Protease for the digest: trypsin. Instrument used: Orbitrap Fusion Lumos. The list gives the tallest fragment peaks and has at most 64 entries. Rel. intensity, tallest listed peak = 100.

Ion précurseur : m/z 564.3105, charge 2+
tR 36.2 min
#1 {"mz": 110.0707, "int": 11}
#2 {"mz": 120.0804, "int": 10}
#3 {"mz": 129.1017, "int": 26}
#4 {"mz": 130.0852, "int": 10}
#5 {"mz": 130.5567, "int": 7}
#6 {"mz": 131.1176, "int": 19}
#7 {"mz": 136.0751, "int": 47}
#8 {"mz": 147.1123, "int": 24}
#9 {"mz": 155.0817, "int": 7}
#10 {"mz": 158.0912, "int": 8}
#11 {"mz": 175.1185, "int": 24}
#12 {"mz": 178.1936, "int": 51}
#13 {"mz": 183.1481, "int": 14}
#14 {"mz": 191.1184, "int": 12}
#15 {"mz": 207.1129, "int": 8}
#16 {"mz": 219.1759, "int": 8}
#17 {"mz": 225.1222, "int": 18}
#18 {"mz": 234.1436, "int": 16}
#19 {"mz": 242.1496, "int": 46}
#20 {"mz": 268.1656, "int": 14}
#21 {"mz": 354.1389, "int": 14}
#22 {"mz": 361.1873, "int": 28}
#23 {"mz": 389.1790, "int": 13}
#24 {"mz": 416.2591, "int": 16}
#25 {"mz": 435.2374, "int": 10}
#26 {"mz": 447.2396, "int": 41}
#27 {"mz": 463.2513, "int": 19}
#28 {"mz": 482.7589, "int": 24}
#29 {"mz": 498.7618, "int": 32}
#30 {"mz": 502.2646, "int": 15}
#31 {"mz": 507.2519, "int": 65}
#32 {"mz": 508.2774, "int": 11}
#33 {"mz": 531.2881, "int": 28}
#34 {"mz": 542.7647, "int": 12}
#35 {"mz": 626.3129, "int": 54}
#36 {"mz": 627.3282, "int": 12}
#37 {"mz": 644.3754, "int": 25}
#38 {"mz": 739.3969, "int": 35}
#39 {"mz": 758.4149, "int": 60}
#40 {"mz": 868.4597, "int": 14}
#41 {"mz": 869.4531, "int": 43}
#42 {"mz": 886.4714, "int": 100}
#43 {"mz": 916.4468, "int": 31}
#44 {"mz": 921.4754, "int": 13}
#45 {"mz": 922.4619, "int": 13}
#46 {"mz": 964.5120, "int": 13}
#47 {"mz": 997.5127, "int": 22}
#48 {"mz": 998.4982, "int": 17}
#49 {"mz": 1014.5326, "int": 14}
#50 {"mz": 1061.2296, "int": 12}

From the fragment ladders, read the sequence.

The precursor's neutral mass is 1126.606 Da, given m/z 564.3105 and charge 2+.

With water plus a proton (19.018) as the starting point, the y ladder from the C-terminus reads:
y1 175.1185: +156.1007 = R
y3 416.2591: +241.1406 = perhaps L/I + Q (order unknown)
y4 531.2881: +115.0290 = D
y5 644.3754: +113.0873 = L/I
y6 758.4149: +114.0395 = N
y7 886.4714: +128.0565 = Q
y8 1014.5326: +128.0612 = Q
Interval from the last y ion to the full peptide (MH+): 113.08 = L/I

Together the steps give LQQNLD<gap 241.1406>R, with each open stretch written as its mass. Leu and Ile weigh the same, so both are written L.

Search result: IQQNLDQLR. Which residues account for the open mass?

QL weighs 241.143, for the gap of 241.1406.
Total: 1126.609 Da calculated, 1126.606 Da from the precursor.

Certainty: 99%
Explained peaks:
| m/z | ion |
|---|---|
| 175.1185 | y1 +R |
| 416.2591 | y3 +QL |
| 531.2881 | y4 +D |
| 644.3754 | y5 +L |
| 758.4149 | y6 +N |
| 886.4714 | y7 +Q |
| 1014.5326 | y8 +Q |
| 242.1496 | b2 +IQ |
| 158.0912 | y1-NH3 |
| 868.4597 | y7-H2O |
| 869.4531 | y7-NH3 |
| 997.5127 | y8-NH3 |
| 498.7618 | y8-H2O^2 |
| 225.1222 | b2-NH3 |